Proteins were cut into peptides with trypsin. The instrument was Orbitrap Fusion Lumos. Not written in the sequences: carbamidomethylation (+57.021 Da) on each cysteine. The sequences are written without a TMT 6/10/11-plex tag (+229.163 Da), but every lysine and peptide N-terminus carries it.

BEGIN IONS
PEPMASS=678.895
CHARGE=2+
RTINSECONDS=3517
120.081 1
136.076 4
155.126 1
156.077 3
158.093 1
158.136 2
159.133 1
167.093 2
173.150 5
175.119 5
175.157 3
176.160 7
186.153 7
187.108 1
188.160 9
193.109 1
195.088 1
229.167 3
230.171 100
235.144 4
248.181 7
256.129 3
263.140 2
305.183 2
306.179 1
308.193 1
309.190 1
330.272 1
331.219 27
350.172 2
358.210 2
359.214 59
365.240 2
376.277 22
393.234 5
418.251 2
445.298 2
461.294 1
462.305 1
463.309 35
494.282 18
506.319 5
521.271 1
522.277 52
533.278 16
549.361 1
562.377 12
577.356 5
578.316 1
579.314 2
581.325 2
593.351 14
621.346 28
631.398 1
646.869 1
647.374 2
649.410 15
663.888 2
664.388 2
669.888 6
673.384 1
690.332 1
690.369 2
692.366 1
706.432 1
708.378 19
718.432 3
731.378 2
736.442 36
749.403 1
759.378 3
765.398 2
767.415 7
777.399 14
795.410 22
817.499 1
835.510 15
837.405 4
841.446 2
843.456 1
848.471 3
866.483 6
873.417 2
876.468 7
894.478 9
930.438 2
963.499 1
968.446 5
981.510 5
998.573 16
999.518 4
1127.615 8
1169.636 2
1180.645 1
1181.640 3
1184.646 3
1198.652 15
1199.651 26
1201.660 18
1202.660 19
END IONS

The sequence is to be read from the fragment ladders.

Neutral precursor mass: 1355.775 Da, from m/z 678.895 at charge 2+.

In the y series, reading runs from the C-terminus and begins at water plus a proton (19.018):
y1 376.277: +357.259 = K(+229.16)
y2 463.309: +87.032 = S
y3 562.377: +99.068 = V
y4 649.410: +87.033 = S
y5 736.442: +87.032 = S
y6 835.510: +99.068 = V
y7 998.573: +163.063 = Y
Gap between the last y ion and the whole peptide (MH+): 358.21 = E with the terminal +229.16

b-ion ladder, read starting at the N-terminus, from a single proton (1.007):
b1 359.214: +358.207 = E with the terminal +229.16
b2 522.277: +163.063 = Y
b3 621.346: +99.069 = V
b4 708.378: +87.032 = S
b5 795.410: +87.032 = S
b6 894.478: +99.068 = V
b7 981.510: +87.032 = S
Whole peptide (MH+, less water) minus the last b ion: 357.26 = K(+229.16)

The match is EYVSSVSK (calculated mass 1355.770 Da).

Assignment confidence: confident
Annotated peaks: {"136.076": "immonium Y", "187.108": "internal VS", "230.171": "whole tag", "235.144": "internal YV-CO", "263.140": "internal YV", "331.219": "a1", "350.172": "internal YVS", "359.214": "b1", "376.277": "y1", "445.298": "y2-H2O", "463.309": "y2", "494.282": "a2", "522.277": "b2", "562.377": "y3", "593.351": "a3", "621.346": "b3", "631.398": "y4-H2O", "649.410": "y4", "669.888": "p-H2O++", "690.369": "b4-H2O", "708.378": "b4", "718.432": "y5-H2O", "736.442": "y5", "767.415": "a5", "777.399": "b5-H2O", "795.410": "b5", "817.499": "y6-H2O", "835.510": "y6", "866.483": "a6", "876.468": "b6-H2O", "894.478": "b6", "963.499": "b7-H2O", "981.510": "b7", "998.573": "y7"}